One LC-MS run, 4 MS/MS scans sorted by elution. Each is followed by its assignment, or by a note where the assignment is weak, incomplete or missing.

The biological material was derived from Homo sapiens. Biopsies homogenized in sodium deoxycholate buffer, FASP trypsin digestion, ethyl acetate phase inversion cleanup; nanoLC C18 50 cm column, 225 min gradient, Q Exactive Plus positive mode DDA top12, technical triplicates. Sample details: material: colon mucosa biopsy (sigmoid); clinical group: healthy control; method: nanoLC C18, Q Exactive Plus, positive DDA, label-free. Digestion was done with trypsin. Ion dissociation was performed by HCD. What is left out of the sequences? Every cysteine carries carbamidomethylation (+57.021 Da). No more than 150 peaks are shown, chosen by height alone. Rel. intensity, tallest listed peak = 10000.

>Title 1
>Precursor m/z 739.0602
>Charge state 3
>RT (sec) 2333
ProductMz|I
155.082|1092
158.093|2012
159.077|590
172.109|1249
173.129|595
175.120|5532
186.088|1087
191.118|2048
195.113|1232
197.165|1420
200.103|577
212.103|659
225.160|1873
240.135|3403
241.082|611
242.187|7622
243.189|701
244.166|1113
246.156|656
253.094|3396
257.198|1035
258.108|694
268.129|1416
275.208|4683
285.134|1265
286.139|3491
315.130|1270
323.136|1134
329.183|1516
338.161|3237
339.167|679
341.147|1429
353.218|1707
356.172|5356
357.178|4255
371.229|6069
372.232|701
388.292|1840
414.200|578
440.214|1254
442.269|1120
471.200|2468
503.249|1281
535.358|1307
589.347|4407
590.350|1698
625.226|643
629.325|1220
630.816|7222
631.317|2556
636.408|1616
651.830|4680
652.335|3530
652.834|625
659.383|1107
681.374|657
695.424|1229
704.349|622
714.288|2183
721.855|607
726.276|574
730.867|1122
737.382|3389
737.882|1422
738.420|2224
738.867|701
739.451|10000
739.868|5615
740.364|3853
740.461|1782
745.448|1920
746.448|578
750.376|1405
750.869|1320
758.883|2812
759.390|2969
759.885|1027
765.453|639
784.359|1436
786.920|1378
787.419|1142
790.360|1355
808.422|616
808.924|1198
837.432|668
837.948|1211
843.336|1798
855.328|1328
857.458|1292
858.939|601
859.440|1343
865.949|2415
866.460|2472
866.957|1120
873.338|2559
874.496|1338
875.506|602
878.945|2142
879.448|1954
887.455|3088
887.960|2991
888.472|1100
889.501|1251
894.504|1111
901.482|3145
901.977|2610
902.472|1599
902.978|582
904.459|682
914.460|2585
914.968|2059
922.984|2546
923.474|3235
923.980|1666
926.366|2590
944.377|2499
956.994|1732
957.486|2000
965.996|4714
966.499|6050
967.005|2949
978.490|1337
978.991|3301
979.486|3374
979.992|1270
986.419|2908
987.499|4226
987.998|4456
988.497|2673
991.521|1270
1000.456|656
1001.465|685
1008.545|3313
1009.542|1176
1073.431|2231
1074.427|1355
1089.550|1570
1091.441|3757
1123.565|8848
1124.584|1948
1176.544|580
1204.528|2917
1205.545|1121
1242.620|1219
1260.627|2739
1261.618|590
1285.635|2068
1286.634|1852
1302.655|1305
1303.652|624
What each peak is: 158.093 y1-NH3, 175.120 y1, 225.160 b2-NH3, 242.187 b2, 243.189 b2 13C, 246.156 y2, 258.108 internal EAG, 329.183 internal KEA, 353.218 b3-H2O, 371.229 b3, 372.232 b3 13C, 442.269 b4, 589.347 y5, 590.350 y5 13C, 721.855 y13-NH3²⁺, 745.448 y6, 746.448 y6 13C, 750.376 y14-NH3²⁺, 758.883 y14²⁺, 759.390 y14²⁺ 13C, 759.885 y14²⁺ 13C2, 808.422 y15²⁺, 808.924 y15²⁺ 13C, 857.458 y7-NH3, 858.939 y16²⁺, 874.496 y7, 875.506 y7 13C, 878.945 y17-NH3²⁺, 879.448 y17-NH3²⁺ 13C, 887.455 y17²⁺, 887.960 y17²⁺ 13C, 914.460 y18-NH3²⁺, 914.968 y18-NH3²⁺ 13C, 922.984 y18²⁺, 978.490 y19-H2O²⁺, 978.991 y19-NH3²⁺, 979.486 y19-NH3²⁺ 13C, 979.992 y19-NH3²⁺ 13C2, 987.499 y19²⁺, 987.998 y19²⁺ 13C, 988.497 y19²⁺ 13C2, 1285.635 y12-H2O, 1286.634 y12-H2O 13C
Assignment: LKEAGTVGRGGGQ[+0.9840]EERPFVAR (prob. 95%)
Bond coverage: 11 of 20 | Protein: Ketosamine-3-kinase (FN3KRP, Q9HA64) | Location: 122-142 | Species: Homo sapiens

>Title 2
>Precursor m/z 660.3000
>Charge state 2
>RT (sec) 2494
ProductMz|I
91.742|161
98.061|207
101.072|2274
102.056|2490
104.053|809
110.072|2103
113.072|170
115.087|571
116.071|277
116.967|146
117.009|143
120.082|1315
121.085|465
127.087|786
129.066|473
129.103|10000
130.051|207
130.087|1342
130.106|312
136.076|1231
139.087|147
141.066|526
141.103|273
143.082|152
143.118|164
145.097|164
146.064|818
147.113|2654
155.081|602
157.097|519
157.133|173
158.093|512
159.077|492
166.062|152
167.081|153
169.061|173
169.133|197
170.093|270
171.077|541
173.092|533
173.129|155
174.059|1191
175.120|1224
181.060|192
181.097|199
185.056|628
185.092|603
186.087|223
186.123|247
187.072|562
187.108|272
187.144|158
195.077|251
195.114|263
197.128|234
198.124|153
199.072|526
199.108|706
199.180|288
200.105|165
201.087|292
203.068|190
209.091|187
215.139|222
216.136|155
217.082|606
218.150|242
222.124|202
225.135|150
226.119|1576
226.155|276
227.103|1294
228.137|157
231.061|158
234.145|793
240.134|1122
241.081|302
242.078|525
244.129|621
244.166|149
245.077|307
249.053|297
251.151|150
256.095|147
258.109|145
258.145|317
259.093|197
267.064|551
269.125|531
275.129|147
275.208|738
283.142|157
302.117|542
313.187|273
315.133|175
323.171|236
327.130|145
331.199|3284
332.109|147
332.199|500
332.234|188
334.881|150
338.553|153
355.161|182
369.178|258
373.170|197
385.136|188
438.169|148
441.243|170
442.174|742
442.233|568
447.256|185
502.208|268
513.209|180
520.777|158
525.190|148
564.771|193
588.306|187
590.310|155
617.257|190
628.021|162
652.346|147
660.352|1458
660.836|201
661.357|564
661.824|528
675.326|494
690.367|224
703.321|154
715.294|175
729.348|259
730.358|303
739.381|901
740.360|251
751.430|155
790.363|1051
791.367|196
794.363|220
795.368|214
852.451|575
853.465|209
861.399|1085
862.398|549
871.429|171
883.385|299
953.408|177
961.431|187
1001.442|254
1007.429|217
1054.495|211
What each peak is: 101.072 imm. Q, 102.056 imm. E, 104.053 imm. M, 129.103 y1-H2O, 130.087 y1-NH3, 130.106 y1-H2O 13C, 147.113 y1, 216.136 y2-H2O, 234.145 y2, 313.187 y3-H2O, 331.199 y3, 332.199 y3 13C, 441.243 y4-H2O, 442.233 y4-NH3, 564.771 y10-NH3²⁺, 588.306 y5, 675.326 y6, 715.294 b6-NH3, 790.363 y7, 791.367 y7 13C, 861.399 y8, 862.398 y8 13C
Assignment: [+43.0058]-MQRADSEQPSK (prob. 90%)
Bond coverage: 7 of 10 | Protein: Deoxynucleoside triphosphate triphosphohydrolase SAMHD1 (SAMHD1, Q9Y3Z3) | Location: 1-11 | Species: Homo sapiens

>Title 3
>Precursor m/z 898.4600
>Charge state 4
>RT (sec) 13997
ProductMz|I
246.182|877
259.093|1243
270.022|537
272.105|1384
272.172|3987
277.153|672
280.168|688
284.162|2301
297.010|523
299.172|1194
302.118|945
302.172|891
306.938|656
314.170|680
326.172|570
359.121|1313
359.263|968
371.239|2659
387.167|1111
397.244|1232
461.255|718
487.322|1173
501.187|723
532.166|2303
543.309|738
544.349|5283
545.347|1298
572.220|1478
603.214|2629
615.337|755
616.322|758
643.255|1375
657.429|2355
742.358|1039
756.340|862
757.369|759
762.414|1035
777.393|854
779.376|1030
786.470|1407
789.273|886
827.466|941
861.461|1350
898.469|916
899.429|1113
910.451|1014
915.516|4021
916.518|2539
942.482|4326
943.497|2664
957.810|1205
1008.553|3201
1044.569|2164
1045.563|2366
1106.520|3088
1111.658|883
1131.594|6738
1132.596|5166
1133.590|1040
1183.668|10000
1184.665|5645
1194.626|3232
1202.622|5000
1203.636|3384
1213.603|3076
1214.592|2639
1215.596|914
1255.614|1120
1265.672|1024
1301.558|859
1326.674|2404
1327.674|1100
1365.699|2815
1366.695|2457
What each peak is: 246.182 y2, 284.162 internal TVT-H2O, 299.172 internal LQG, 302.172 internal TVT, 326.172 internal LDP, 359.263 y3, 487.322 y4, 544.349 y5, 657.429 y6, 786.470 y7, 915.516 y8, 916.518 y8 13C, 1044.569 y9, 1131.594 y10, 1132.596 y10 13C, 1133.590 y10 13C2, 1202.622 y11, 1365.699 y12, 1366.695 y12 13C
Assignment: [+42.0106]-ARECVGKTVTLQGNLDPCALYASEEEIGQLVK (prob. 90%)
Bond coverage: 11 of 31 | Protein: Uroporphyrinogen decarboxylase (UROD, P06132) | Location: 291-322 | Species: Homo sapiens

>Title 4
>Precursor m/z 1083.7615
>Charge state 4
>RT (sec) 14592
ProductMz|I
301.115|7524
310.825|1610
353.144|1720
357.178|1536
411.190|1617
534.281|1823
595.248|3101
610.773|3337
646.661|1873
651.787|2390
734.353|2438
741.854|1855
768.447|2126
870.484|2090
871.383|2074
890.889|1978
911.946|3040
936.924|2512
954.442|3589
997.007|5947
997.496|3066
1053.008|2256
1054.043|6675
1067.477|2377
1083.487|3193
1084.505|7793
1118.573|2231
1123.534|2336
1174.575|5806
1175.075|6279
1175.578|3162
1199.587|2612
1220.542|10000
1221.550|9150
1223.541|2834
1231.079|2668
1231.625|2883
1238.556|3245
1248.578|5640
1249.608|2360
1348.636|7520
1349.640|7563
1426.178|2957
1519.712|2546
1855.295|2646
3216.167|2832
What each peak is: 301.115 b3, 357.178 internal INE, 610.773 y9²⁺, 954.442 y7, 1174.575 y20²⁺, 1175.075 y20²⁺ 13C, 1175.578 y20²⁺ 13C2, 1220.542 y9, 1221.550 y9 13C, 1348.636 y10, 1349.640 y10 13C
Assignment: GQDMETEAHQNKLEEMINELAVAMTAVKHEQEYMEVR (prob. 60%)